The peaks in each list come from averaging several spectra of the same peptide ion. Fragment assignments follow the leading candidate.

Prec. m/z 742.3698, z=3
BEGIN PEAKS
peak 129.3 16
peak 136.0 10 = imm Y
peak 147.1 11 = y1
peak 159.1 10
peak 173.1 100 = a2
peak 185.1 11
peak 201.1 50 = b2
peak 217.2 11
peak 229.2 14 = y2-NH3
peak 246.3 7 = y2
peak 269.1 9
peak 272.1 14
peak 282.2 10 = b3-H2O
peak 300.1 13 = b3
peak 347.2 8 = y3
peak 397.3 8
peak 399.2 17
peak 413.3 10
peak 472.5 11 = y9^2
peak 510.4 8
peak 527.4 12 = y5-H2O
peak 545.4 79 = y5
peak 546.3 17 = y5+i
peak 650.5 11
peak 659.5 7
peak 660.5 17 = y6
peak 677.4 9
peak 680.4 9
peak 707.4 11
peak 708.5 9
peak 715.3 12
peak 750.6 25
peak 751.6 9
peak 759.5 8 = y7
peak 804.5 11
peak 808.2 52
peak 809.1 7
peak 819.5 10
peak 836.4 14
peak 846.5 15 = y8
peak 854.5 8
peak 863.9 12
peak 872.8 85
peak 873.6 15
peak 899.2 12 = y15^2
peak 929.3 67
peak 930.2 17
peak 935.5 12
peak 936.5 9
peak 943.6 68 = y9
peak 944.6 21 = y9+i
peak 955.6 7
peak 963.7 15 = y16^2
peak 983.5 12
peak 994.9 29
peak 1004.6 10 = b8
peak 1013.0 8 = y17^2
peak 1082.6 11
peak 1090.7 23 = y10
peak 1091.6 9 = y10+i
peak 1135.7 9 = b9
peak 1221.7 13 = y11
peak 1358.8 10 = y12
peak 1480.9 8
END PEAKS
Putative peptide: SLVEYFQHMFPSVDPTTVK
Estimated probability: 0.99
PTMs: none
Formula: C103H153N23O30S
Theoretical neutral mass: 2224.0874 Da
Matched intensity: 49%

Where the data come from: The sample was taken from Zea mays. Peptides were fragmented with HCD. The fragment scans are low resolution (about ±0.5 m/z).